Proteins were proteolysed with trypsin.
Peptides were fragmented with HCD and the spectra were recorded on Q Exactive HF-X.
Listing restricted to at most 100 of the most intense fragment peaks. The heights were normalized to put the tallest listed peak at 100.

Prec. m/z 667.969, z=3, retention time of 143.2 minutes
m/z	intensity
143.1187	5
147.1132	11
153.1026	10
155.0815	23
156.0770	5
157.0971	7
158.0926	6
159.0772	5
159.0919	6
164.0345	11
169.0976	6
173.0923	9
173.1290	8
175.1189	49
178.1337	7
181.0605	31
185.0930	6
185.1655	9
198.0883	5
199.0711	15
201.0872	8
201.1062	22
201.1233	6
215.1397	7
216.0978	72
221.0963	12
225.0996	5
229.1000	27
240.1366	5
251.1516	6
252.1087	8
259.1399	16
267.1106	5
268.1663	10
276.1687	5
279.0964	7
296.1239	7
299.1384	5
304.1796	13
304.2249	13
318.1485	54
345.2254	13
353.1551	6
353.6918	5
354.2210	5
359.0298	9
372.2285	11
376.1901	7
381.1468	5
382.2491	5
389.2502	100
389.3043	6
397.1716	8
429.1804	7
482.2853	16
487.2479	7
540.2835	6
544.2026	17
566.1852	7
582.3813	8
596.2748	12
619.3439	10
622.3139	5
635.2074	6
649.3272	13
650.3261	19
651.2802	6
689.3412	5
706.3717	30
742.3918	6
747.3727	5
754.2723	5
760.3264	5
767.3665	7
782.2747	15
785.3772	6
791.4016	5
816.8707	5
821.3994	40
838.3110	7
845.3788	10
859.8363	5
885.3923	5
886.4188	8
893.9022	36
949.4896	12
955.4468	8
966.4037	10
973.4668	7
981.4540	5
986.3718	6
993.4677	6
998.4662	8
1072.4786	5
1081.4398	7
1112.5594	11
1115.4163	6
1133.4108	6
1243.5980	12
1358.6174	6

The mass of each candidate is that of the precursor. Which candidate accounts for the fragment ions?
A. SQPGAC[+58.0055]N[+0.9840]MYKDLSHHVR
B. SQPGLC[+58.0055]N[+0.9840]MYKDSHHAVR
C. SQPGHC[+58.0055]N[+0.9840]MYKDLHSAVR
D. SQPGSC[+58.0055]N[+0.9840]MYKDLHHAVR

SQPGLC[+58.0055]N[+0.9840]MYKDSHHAVR, candidate B. Matching b and y ions: 5 for A, 17 for B, 6 for C and 8 for D.

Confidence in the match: 0.99
Annotated peaks: [(158.0926, "y1-NH3"), (175.1189, "y1"), (198.0883, "b2-H2O"), (199.0711, "b2-NH3"), (216.0978, "b2"), (268.1663, "int. PGL"), (296.1239, "b3-NH3"), (345.2254, "y3"), (353.6918, "y6(2+)"), (429.1804, "int. PGLC[+58.0055]"), (482.2853, "y4"), (596.2748, "y15(3+)"), (619.3439, "y5"), (622.3139, "y10(2+)"), (689.3412, "y6-NH3"), (706.3717, "y6"), (760.3264, "y12(2+)"), (816.8707, "y13(2+)"), (821.3994, "y7"), (845.3788, "y14(2+)"), (885.3923, "y15-NH3(2+)"), (893.9022, "y15(2+)"), (949.4896, "y8"), (1112.5594, "y9"), (1243.5980, "y10"), (1358.6174, "y11")]